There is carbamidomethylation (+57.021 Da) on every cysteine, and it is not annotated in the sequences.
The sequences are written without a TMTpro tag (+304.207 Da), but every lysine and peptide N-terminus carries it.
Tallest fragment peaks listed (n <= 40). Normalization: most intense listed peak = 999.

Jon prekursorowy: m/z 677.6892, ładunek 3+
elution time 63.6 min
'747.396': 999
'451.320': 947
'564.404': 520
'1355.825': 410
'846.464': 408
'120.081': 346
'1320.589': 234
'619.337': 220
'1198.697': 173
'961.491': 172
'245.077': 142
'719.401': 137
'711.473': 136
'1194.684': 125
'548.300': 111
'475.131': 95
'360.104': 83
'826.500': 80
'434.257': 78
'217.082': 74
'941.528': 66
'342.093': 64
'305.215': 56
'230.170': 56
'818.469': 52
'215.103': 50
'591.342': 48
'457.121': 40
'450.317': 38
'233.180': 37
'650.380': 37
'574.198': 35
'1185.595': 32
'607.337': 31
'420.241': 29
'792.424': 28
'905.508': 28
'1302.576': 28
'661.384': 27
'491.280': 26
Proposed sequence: EGGAGAVDEDDFIK (prob. 99%)
PTMs: only the fixed ones | Backbone bonds with an ion: 12 of 13 | Measured neutral mass: 2030.046 Da
Interpreted peaks:
ion	m/z
y1	451.320
y2	564.404
y3	711.473
y4	826.500
y5	941.528
y7	1185.595
b1	434.257
b2	491.280
b3	548.300
b4	619.337
b6	747.396
b7	846.464
b8	961.491
b11	1320.589
b11-H2O	1302.576
a4	591.342
a6	719.401
a7	818.469
int. VD	215.103
int. DE-CO	217.082
int. DE	245.077
int. DED-H2O	342.093
int. DED	360.104
int. DEDD	475.131
immonium F	120.081
whole tag	305.215

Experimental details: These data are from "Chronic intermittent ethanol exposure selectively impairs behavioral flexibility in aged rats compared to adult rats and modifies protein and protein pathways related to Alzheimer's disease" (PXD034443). The biological material was derived from Rattus norvegicus. Sample conditions: material: hippocampus; time: aged (70 weeks old at start); tmt mix: ethanol gavage and water gavage rats; fraction: 9. The proteins were cleaved with trypsin. The data come from Q Exactive HF.